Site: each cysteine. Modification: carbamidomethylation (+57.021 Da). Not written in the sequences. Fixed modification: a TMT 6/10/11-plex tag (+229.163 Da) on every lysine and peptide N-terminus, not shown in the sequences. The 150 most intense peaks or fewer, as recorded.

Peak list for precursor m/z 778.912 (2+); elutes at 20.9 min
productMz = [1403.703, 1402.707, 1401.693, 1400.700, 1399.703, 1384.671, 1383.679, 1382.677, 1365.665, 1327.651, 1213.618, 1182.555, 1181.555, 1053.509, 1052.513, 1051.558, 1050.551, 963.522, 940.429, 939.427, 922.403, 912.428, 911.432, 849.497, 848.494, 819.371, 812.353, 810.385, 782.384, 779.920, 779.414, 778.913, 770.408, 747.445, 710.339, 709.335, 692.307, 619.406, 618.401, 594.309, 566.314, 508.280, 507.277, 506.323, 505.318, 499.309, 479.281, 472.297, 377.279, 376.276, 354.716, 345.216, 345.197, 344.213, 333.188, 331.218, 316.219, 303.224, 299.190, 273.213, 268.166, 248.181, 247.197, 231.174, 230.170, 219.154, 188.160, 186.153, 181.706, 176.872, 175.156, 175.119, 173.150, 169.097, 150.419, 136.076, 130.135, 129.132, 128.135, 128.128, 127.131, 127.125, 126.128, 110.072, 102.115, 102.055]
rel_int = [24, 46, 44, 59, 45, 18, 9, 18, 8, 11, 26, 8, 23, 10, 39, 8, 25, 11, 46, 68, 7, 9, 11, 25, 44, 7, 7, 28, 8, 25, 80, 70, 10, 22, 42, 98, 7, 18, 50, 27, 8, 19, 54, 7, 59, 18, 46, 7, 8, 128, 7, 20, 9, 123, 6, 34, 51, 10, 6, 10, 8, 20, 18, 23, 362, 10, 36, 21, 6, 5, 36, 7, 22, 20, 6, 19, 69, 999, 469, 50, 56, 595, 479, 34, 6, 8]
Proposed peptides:
#1 NYSDTELEK (very strong, 99%)
Mods: only the fixed ones | Calculated mass: 1555.8135 Da | Explained intensity: 87% | Cleavages seen: 8 of 8 | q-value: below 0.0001 | Protein match: Glutamate dehydrogenase 1, mitochondrial (glud1a, Q6NZ29) | Position in protein: 178-186 | Protein's organism: Danio rerio | Observed mass: 1555.809 Da | Residues whose order the peaks leave open: none
Assignments:
ion	m/z
imm. E	102.055
reporter	126.128
reporter	127.125
reporter	127.131
reporter	128.128
reporter	128.135
reporter	129.132
reporter	130.135
imm. Y	136.076
intact tag	230.170
intact tag iso1	231.174
a1	316.219
b1	344.213
b1 iso1	345.216
y1	376.276
y1 iso1	377.279
a2	479.281
y2	505.318
y2 iso1	506.323
b2	507.277
b2 iso1	508.280
a3	566.314
b3	594.309
y3	618.401
y3 iso1	619.406
b4-NH3	692.307
b4	709.335
b4 iso1	710.339
y4	747.445
parent-NH3(2+)	770.408
parent(2+)	778.913
parent(2+) iso1	779.414
parent(2+) iso2	779.920
a5	782.384
b5	810.385
y5	848.494
y5 iso1	849.497
a6	911.432
a6 iso1	912.428
b6-NH3	922.403
b6	939.427
b6 iso1	940.429
y6	963.522
y7	1050.551
y7 iso1	1051.558
b7	1052.513
b7 iso1	1053.509
b8	1181.555
b8 iso1	1182.555
y8	1213.618

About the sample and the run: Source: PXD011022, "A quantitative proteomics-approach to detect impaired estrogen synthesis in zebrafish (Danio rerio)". This sample is of Danio rerio origin. Recorded for this sample: material: testis; time: 21 days exposure. Proteolysis was carried out with trypsin. Tandem mass spectra were obtained on Q Exactive.